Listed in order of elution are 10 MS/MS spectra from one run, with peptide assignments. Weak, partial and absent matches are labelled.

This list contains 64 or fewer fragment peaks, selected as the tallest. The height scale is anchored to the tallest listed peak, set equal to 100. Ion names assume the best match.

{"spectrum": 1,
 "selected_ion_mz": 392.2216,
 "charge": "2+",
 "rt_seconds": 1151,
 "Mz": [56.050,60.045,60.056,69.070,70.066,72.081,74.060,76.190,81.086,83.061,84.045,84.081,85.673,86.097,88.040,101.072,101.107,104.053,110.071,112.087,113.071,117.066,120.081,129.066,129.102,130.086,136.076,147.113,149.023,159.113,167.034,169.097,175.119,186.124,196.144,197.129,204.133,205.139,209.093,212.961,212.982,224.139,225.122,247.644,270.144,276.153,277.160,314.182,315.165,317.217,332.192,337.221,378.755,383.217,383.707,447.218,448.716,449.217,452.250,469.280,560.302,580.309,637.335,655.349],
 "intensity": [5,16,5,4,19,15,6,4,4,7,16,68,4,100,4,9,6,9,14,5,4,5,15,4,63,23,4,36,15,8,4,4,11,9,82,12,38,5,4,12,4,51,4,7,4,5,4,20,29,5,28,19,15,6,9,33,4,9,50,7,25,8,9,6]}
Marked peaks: none
Best match: no reliable match

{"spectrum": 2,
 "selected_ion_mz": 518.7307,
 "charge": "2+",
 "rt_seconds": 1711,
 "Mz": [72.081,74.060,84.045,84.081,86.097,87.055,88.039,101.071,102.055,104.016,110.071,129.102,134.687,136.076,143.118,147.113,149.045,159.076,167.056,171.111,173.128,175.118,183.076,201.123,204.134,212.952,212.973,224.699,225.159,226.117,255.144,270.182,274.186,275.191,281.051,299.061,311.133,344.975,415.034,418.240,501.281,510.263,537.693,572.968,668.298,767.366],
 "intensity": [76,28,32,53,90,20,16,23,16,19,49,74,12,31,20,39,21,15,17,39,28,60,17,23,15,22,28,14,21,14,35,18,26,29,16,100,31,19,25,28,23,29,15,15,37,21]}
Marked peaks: none
Best match: none found

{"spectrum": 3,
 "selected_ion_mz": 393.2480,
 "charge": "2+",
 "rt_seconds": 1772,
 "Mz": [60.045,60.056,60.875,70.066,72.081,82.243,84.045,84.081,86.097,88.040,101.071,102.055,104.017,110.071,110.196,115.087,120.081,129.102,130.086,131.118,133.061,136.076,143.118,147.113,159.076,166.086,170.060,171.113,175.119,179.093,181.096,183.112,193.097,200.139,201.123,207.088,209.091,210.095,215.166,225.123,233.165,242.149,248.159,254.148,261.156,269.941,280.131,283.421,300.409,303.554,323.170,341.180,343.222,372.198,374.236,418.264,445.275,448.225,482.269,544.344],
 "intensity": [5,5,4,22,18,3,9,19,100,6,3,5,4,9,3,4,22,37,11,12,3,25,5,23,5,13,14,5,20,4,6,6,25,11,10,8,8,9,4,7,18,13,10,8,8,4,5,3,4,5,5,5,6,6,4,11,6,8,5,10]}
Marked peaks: 147.113: y1 +K, 261.156: y2 +N, 374.236: y3 +L, 445.275: y4 +A, 544.344: y5 +V, 242.149: b2 +LQ, 129.102: y1-H2O, 130.086: y1-NH3, 225.123: b2-NH3, 72.081: imm(V), 84.045: imm(Q-NH3), 84.081: imm(K-NH3), 86.097: imm(L/I), 101.071: imm(Q)
Best match: LQVALNK, 0.85
Theoretical neutral mass: 784.4807 Da
Intensity explained: 41%
Bond coverage: 5 of 6

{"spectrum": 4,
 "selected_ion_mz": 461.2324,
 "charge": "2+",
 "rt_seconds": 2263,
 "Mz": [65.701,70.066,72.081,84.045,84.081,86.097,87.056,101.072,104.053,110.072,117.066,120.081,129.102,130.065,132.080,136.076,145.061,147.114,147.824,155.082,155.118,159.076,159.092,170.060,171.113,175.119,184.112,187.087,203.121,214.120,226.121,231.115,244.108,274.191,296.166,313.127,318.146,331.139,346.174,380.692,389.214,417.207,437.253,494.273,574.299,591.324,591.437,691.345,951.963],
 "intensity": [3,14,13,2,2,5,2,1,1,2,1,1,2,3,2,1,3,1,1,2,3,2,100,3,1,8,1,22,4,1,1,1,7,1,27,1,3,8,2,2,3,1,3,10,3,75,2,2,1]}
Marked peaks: 175.119: y1 +R, 437.253: y3 +VY, 494.273: y4 +G, 591.324: y5 +P, 296.166: y5^2+, 331.139: b3 +GC[Propionamide]V, 574.299: y5-NH3, 155.082: internal-PG, 70.066: imm(P), 72.081: imm(V), 136.076: imm(Y)
Best match: GC[Propionamide]VPGVYR, 0.45

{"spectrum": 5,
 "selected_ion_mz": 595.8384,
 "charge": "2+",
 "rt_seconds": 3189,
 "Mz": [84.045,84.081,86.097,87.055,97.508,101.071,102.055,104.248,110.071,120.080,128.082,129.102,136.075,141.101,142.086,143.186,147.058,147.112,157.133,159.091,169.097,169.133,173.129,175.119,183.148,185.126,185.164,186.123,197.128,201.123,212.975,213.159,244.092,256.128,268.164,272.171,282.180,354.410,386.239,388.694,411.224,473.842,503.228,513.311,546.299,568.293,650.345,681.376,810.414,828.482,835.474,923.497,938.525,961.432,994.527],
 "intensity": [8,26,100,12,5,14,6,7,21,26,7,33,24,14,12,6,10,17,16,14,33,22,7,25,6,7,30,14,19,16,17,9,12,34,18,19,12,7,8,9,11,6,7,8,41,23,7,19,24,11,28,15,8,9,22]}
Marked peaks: none
Best match: unknown

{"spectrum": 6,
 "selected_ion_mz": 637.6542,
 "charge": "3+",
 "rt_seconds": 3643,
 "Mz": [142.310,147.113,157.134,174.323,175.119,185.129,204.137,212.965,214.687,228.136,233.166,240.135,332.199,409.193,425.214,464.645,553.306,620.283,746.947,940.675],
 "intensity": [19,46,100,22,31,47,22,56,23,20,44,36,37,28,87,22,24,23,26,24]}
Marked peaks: none
Best match: unknown

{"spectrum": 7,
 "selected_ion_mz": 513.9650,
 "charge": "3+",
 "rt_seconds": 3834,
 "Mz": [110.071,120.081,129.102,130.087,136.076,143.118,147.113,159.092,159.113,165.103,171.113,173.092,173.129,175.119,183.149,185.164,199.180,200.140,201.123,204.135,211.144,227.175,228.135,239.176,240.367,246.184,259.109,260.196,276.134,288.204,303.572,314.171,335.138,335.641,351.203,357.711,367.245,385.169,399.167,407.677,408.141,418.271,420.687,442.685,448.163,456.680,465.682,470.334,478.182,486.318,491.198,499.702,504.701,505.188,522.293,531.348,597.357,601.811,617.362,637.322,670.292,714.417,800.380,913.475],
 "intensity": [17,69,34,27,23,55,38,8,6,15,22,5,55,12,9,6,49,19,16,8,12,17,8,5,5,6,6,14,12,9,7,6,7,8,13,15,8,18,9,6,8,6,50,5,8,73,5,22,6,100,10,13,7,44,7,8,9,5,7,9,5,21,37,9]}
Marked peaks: none
Best match: not identified

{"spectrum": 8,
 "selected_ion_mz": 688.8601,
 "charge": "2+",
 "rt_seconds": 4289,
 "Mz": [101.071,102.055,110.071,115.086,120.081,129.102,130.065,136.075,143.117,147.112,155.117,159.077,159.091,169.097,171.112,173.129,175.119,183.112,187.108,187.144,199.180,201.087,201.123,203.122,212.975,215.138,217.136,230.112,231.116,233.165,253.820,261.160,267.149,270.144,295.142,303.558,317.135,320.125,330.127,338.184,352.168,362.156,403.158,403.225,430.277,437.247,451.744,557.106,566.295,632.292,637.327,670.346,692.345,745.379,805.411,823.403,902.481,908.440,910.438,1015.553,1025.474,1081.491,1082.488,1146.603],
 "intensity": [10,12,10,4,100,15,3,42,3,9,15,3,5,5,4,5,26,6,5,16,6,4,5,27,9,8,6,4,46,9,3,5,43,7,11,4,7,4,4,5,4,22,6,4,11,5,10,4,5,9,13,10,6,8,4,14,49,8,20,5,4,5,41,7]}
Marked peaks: 147.112: y1 +K, 692.345: y6, 902.481: y8 +PL, 451.744: y8^2+, 1146.603: y10 +ML, 231.116: b2 +VM, 362.156: b3 +M, 129.102: y1-H2O, 203.122: a2, 102.055: imm(E)
Best match: VMMLPLSTIEDK, 0.80

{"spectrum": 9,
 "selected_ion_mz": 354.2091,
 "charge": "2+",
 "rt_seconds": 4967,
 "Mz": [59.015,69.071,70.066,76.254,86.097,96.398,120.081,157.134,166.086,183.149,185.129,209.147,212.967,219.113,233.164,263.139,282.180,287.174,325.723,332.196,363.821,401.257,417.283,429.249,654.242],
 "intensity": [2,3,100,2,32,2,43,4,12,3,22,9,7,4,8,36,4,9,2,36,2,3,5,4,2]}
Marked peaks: none
Best match: no confident match

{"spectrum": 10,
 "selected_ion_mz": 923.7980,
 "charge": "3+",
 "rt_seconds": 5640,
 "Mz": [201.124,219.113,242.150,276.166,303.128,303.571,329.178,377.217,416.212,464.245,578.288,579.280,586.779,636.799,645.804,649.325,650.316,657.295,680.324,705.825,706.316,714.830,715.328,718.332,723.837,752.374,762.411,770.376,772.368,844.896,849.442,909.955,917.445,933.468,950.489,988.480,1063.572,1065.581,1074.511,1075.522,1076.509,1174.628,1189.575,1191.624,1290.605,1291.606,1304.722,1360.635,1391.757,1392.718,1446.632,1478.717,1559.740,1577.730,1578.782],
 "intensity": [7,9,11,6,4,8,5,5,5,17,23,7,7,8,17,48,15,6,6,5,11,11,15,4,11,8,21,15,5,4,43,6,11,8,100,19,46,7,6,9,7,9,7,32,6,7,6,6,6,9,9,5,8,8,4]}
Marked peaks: none
Best match: unidentified
Seems to contain ions of: FAAEHTIFASNTSSLQITSLANSTTR/3 at m/z 923.47, with 219.113: b2, 276.166: y2, 377.217: y3, 464.245: y4, 578.288: y5, 649.325: y6, 657.295: b6, 762.411: y7, 849.442: y8, 950.489: y9, 1063.572: y10, 1075.522: b10, 1290.605: b12, 1304.722: y12, 1391.757: y13

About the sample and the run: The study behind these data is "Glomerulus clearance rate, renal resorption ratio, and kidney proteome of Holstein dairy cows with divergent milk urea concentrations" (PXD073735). Species sampled: Bos taurus. Cleavage enzyme: trypsin. Spectra from Q Exactive HF.